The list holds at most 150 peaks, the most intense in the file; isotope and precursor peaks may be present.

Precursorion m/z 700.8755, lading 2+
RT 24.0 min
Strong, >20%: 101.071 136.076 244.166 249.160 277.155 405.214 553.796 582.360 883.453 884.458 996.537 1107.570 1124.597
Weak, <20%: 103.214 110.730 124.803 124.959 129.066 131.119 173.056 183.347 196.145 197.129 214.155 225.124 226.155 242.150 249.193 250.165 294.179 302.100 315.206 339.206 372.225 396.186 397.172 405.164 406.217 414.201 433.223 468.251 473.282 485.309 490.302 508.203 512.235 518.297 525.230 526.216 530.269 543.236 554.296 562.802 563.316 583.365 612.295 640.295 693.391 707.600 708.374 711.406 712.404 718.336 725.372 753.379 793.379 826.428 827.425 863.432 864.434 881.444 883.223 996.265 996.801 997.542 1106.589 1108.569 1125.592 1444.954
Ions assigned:
* 244.166 = y2
* 315.206 = y3
* 372.225 = y4
* 485.309 = y5
* 582.360 = y6
* 711.406 = y7
* 826.428 = y8
* 883.453 = y9
* 996.537 = y10
* 1124.597 = y11
* 562.802 = y11 2+
* 277.155 = b2
* 405.214 = b3
* 518.297 = b4
* 226.155 = y2-H2O
* 693.391 = y7-H2O
* 433.223 = y9-H2O 2+
* 1106.589 = y11-H2O
* 1107.570 = y11-NH3
* 553.796 = y11-H2O 2+
* 249.160 = a2
* 490.302 = a4
* 129.066 = internal GA
* 173.056 = internal GD
* 214.155 = internal LQ-CO
* 242.150 = internal LQ
* 302.100 = internal GDE
* 339.206 = internal PIGA
* 414.201 = internal QIGD
* 101.071 = imm. Q
* 136.076 = imm. Y
* 250.165 = a2 isotope
* 406.217 = b3 isotope
* 554.296 = y11-H2O 2+ isotope
* 583.365 = y6 isotope
* 712.404 = y7 isotope
* 827.425 = y8 isotope
* 884.458 = y9 isotope
* 997.542 = y10 isotope
* 1108.569 = y11-NH3 isotope
* 1125.592 = y11 isotope
Likeliest peptide: YLQIGDEPIGAPK (confidence 0.99)
Modified residues: none; Elemental formula: C64H101N15O20; Calculated mass: 1399.7347 Da; Matched intensity: 89%; Measured neutral mass: 1399.736 Da

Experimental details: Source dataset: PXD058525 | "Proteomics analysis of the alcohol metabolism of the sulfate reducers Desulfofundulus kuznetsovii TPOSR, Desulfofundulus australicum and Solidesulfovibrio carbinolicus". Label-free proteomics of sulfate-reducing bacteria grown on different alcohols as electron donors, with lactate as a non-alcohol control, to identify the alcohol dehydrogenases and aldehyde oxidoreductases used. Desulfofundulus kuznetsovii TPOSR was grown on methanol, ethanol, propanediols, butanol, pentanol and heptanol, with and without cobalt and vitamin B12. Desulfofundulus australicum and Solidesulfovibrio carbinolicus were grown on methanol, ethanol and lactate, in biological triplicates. Sample details: organism: Desulfofundulus kuznetsovii; strain: TPOSR; material: cells; genotype: wild type; treatment: electron donor: lactate (control); dose: 20 mM; time: mid-exponential phase; setting: 55 °C. Protein digestion was performed with trypsin. MS2 spectra: HCD, acquired on Orbitrap Exploris 480.